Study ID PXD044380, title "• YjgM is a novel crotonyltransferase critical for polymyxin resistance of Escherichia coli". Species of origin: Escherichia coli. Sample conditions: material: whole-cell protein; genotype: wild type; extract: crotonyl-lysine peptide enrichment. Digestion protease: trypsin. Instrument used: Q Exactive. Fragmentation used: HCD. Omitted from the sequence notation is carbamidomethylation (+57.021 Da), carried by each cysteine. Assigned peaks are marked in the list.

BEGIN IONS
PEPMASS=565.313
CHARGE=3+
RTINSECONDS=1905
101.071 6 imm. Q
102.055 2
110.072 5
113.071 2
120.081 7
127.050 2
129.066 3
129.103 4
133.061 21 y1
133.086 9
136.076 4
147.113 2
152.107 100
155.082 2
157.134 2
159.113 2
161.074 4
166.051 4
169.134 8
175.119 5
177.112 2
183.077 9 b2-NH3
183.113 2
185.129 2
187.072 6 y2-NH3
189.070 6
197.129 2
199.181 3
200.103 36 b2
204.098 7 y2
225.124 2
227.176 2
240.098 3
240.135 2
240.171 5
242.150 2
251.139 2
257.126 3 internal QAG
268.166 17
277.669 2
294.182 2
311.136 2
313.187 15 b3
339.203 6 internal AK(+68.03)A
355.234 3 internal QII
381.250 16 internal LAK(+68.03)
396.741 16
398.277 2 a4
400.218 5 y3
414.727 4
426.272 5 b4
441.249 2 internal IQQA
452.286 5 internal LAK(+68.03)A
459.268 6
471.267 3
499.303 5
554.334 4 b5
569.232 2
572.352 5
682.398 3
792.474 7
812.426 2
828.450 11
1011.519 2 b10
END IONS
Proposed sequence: AQIIQQAGNSVLAK(+68.03)AN (good)
Modifications: crotonylation on K14
Theoretical neutral mass: 1692.9159 Da
Share of listed intensity explained: 35%
Bonds covered: 8 of 15
Taxon: Escherichia coli
Neutral mass: 1692.917 Da